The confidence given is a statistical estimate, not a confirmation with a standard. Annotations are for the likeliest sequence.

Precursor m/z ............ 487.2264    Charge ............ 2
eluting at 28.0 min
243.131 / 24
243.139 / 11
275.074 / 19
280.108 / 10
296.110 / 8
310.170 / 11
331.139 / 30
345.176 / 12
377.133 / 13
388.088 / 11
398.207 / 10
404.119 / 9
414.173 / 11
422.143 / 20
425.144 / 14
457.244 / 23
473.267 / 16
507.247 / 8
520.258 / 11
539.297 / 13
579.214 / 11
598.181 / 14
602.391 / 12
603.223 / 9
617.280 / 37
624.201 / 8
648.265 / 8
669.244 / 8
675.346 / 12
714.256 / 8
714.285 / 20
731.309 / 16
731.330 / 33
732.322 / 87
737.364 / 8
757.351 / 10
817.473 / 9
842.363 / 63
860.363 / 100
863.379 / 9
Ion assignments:
y3 +FYK 457.244
y4 +C(+57.02) 617.280
y5 +N 731.309
y6 +E 860.363
b2 +LE 243.131
y5-NH3 714.285
y6-H2O 842.363
Peptide: LENC(+57.02)FYK
Certainty: 99%
Mass error: +0.8 ppm | Explained intensity: 37% | Cleavages seen: 4 of 6 | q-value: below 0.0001 | From protein: Protein involved in gliding motility RemB (SAMN05444388_101257, A0A1M5G520) | Protein positions: 45-51 | Measured neutral mass: 972.438 Da

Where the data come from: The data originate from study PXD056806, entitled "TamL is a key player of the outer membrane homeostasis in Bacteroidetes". Origin (species): Flavobacterium johnsoniae. Experimental condition: medium: CYE medium. The proteins were cleaved with trypsin. Instrument for these spectra: timsTOF Pro.